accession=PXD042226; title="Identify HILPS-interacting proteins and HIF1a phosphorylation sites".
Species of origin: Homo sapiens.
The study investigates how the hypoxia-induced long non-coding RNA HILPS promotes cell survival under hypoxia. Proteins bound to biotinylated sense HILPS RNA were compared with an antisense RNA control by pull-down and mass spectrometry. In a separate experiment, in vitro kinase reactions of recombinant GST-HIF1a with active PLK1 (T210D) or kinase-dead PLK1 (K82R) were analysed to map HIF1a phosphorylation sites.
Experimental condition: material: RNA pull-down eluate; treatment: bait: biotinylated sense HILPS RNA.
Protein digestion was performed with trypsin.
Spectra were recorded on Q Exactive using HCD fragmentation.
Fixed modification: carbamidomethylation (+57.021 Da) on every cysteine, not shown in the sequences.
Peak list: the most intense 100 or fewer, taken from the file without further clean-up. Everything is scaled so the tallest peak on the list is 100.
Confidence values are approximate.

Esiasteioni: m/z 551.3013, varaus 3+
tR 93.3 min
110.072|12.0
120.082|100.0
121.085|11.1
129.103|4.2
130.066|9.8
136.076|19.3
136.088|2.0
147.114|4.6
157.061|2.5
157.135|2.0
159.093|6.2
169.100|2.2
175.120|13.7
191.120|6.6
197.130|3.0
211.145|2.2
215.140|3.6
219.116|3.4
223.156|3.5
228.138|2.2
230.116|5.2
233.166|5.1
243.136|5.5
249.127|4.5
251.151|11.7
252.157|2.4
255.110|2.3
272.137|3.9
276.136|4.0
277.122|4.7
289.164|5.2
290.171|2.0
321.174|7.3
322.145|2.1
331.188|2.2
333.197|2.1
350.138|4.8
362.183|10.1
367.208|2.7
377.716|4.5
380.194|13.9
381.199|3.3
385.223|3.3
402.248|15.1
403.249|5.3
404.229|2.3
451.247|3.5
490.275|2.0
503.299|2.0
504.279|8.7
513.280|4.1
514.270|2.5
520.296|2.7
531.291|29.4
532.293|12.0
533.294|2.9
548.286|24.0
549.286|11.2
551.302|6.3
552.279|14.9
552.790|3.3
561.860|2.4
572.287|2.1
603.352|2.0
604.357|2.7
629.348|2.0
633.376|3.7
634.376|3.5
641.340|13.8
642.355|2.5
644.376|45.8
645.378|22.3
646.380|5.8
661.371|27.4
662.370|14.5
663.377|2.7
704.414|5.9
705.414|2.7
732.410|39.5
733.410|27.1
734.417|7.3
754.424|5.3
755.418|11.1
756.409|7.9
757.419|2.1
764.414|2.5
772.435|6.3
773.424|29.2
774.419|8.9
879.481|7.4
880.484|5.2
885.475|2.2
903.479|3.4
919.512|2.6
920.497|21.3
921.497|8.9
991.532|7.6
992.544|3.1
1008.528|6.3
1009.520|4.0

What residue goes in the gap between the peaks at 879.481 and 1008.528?
The interval measures 129.047 and matches glutamine (Q) with deamidation, residue mass 129.043.

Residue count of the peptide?
14 residues.

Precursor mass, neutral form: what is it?
The m/z less the proton mass (1.00728), all multiplied by 3, is 1650.882 Da.

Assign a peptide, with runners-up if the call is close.
HLEPALAFQ(+0.98)LELNR
Reliability: secure
Other candidates: none in contention

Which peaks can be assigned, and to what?
Imm-H 110.07, Imm-F 120.08, Imm-F isotope 121.09, internal PA 169.10, y1 175.12, internal AF-CO 191.12, internal LE-CO 215.14, internal AF 219.12, a2 223.16, internal LN 228.14, internal LE 243.14, internal FQ(+0.98)-CO 249.13, b2 251.15, b2 isotope 252.16, y2-NH3 272.14, internal FQ(+0.98) 277.12, y2 289.16, b6^2 331.19, b3-H2O 362.18, b3 380.19, b3 isotope 381.20, y3-NH3 385.22, y3 402.25, y3 isotope 403.25, y4-H2O 513.28, y4-NH3 514.27, y4 531.29, y4 isotope 532.29, y4 2nd isotope 533.29, b5 548.29, b5 isotope 549.29, precursor^3 551.30, a6 633.38, y5 644.38, y5 isotope 645.38, y5 2nd isotope 646.38, b6 661.37, b6 isotope 662.37, b6 2nd isotope 663.38, a7 704.41, a7 isotope 705.41, b7 732.41, b7 isotope 733.41, b7 2nd isotope 734.42, y6-H2O 755.42, y6 773.42, b8 879.48, b8 isotope 880.48, y7 920.50, y7 isotope 921.50, y8 991.53, y8 isotope 992.54, b9 1008.53